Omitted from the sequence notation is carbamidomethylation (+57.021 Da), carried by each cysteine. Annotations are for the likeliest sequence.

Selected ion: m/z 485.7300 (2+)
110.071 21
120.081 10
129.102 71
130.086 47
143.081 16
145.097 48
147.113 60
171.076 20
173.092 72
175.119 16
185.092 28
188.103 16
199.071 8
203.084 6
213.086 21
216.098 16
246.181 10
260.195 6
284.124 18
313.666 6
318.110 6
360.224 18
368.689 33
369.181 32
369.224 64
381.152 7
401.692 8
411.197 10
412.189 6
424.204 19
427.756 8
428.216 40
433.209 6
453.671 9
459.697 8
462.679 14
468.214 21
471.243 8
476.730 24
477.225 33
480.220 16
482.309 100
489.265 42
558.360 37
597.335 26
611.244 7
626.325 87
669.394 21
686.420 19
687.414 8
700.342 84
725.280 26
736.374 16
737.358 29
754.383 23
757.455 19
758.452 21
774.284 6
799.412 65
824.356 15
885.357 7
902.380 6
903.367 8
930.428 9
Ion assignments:
147.11: y1
246.18: y2
360.22: y3
489.27: y4
626.33: y5
313.67: y5^2
754.38: y6
428.22: y7^2
611.24: b5
725.28: b6
824.36: b7
129.10: y1-H2O
130.09: y1-NH3
736.37: y6-H2O
737.36: y6-NH3
368.69: y6-H2O^2
369.18: y6-NH3^2
199.07: b2-H2O
476.73: precursor-H2O^2
381.15: int HEN
480.22: int HENV
110.07: imm H
Best hit: N(deam)TQHENVK, highly likely, 90%
Precursor error: -6.3 ppm
Protein: Glycerol-3-phosphate dehydrogenase [NAD(+)], cytoplasmic (GPD1, P21695)
Species: Homo sapiens
Order not fixed by the main ion series: none

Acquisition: The sample was sourced from Homo sapiens. The technique used to fragment the peptides was HCD.